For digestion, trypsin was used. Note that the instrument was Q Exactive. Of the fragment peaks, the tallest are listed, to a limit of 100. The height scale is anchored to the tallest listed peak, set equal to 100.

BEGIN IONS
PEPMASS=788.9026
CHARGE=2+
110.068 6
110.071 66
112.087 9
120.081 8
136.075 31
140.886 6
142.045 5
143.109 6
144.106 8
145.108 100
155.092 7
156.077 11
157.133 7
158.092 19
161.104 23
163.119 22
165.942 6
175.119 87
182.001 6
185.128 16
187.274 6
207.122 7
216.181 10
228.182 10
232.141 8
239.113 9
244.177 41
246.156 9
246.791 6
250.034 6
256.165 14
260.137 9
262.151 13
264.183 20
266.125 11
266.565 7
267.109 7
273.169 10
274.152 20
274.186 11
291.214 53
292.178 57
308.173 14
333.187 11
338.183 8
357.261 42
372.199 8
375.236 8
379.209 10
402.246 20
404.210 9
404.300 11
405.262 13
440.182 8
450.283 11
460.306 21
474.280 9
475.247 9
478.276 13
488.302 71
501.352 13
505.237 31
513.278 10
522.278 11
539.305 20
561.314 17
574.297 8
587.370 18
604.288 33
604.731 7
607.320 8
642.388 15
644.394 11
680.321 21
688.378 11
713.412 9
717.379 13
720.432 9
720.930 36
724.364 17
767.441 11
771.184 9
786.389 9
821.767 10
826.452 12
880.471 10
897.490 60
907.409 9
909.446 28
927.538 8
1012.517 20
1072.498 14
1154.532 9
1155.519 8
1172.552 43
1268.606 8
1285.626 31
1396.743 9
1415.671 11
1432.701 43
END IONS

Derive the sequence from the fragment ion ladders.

Neutral precursor mass: 1575.791 Da, from m/z 788.9026 at charge 2+.

Reading the y ions from the C-terminus, with water plus a proton (19.018) as the start:
y1 175.119: +156.101 = R
y2 274.186: +99.067 = V
y3 402.246: +128.060 = Q
y4 539.305: +137.059 = H
y ion 826.452: +287.147 = maybe M + R; order not shown
y ion 897.490: +71.038 = A
y ion 1012.517: +115.027 = D
y ion 1172.552: +160.035 = C(+57.02)
y ion 1285.626: +113.074 = L/I
Between the last y ion and the whole peptide (MH+): 291.17 = F with the terminal +144.10

b ions: N-terminus first, starting mass one proton (1.007):
b1 292.178: +291.171 = F with the terminal +144.10
b2 405.262: +113.084 = L/I
b4 680.321: +275.059 = maybe C(+57.02) + D; order not shown

So far the sequence reads [+144.1021]-FLC[+57.0215]DA[gap 287.147]HQVR, with masses in place of the unread parts. Each L may be isoleucine.

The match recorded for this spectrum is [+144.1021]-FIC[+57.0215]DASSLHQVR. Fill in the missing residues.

SSL accounts for the 287.147 gap (calc. 287.148).
Peptide mass: 1575.795 Da (calculated).

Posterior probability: 99%
Peak labels: 110.071 [imm H], 112.087 [imm R-NH3], 120.081 [imm F], 145.108 [cleaved tag], 158.092 [y1-NH3], 175.119 [y1], 264.183 [a1], 274.186 [y2], 292.178 [b1], 338.183 [int(SLH)], 379.209 [int(LHQ)], 402.246 [y3], 405.262 [b2], 478.276 [int(LHQV)], 522.278 [y4-NH3], 539.305 [y4], 680.321 [b4], 826.452 [y7], 880.471 [y8-NH3], 897.490 [y8], 907.409 [b7-H2O], 1012.517 [y9], 1154.532 [y10-H2O], 1155.519 [y10-NH3], 1172.552 [y10], 1268.606 [y11-NH3], 1285.626 [y11]